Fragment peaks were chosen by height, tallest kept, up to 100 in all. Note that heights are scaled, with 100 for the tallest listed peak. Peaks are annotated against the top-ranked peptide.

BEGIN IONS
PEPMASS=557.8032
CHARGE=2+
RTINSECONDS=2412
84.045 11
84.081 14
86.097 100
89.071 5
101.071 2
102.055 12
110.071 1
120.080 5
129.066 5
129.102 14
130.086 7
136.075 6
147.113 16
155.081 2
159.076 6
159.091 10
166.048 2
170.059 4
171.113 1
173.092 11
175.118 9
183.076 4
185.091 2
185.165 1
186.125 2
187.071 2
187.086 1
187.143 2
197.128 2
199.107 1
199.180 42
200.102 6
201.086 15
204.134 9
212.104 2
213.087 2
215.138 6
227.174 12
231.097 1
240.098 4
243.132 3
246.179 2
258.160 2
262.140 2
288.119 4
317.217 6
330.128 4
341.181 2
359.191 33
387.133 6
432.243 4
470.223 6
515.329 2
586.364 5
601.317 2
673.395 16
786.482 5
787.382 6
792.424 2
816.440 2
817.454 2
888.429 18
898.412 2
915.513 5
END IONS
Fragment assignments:
- 86.097: immonium L/I
- 199.180: a(2)
- 359.191: y(3)
- 888.429: y(8)
- 147.113: y(1)
- 129.102: y(1)-H2O
- 84.081: immonium K-NH3
- 227.174: b(2)
- 102.055: immonium E
- 84.045: immonium E-H2O
- 130.086: y(1)-NH3
- 159.076: TG internal
- 787.382: y(7)
- 215.138: LT internal
- 470.223: y(4)-H2O
- 288.119: TGE internal
- 243.132: EL internal
- 262.140: y(2)
- 341.181: y(3)-H2O
- 601.317: y(5)
- 187.071: GE internal
- 185.091: PD-CO internal
- 187.143: LT-CO internal
- 213.087: PD internal
- 197.128: LT-H2O internal
Hits:
1) LLTGELEPDK, 99%
PTMs: none
Formula: C49H83N11O18
Calculated mass: 1113.5918 Da
Matched intensity: 66%
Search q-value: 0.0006
From protein: ABC transporter domain-containing protein (PANT1444_LOCUS2853, A0A7S0E382)
Measured neutral mass: 1113.592 Da

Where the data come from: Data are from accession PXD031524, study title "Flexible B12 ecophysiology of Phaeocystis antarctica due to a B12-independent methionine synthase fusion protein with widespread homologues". The sample is from Phaeocystis antarctica. Proteolysis: trypsin. Instrument used: Q Exactive.